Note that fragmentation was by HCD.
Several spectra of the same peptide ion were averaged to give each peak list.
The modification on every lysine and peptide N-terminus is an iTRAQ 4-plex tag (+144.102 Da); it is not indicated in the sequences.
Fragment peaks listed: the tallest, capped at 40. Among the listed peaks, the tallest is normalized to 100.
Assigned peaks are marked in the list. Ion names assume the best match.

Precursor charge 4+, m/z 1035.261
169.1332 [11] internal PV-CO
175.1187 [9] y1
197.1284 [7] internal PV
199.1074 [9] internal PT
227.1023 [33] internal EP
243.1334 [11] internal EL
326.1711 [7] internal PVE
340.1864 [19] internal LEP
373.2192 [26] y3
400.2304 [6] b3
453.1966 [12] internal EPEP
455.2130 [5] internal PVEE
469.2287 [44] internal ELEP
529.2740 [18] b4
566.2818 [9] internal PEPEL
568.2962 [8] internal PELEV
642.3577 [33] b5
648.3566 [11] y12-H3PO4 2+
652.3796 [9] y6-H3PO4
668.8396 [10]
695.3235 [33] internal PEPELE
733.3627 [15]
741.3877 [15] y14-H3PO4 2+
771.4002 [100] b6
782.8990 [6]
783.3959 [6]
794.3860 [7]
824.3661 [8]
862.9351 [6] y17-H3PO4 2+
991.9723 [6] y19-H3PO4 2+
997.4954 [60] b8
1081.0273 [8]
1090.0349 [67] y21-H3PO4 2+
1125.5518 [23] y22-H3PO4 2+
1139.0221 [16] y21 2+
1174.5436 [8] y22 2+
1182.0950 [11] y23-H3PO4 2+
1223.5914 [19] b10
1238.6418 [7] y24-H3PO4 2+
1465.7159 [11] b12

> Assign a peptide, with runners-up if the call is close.
SPAELEPEPELEVLLAPVEEAGDADEGTVTRPLS(+79.97)PTR
ID confidence: 95%

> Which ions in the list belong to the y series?
y1, y3, y21 and y22.

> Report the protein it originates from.
RelA-associated inhibitor (Ppp1r13l, Q5I1X5), residues 452 to 488.